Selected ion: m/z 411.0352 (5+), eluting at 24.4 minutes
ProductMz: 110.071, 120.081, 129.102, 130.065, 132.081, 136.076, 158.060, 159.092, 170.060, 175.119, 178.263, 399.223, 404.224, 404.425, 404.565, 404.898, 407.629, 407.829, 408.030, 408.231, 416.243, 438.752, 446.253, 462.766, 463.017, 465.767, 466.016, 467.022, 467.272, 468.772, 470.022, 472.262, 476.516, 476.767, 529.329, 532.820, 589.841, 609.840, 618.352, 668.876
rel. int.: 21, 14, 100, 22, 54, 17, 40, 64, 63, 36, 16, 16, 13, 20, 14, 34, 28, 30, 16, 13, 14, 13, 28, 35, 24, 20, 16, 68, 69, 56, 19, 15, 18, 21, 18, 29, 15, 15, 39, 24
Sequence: WIRMKTGNKIRYNSKR
Match probability: 90%
Modifications: none
Molecular formula: C90H151N31O22S
Error: +1.2 ppm
Matched intensity: 37%
Backbone bonds with an ion: 6 of 15
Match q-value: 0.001
Peak identities: y1 (175.119), y7^2+ (468.772), y8^2+ (532.820), y9^2+ (589.841), y10^2+ (618.352), y11^2+ (668.876), y11^3+ (446.253), y10-NH3^2+ (609.840), precursor-NH3^5+ (407.629), internal RMK (416.243), internal IRMK (529.329), Imm-Y (136.076), Imm-W (159.092), precursor-NH3^5+ iso1 (407.829), precursor-NH3^5+ iso2 (408.030), precursor-NH3^5+ iso3 (408.231)

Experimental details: Species: Homo sapiens. The analysis was done without digesting the sample with a protease. MS2 spectra: HCD, acquired on Orbitrap Fusion Lumos.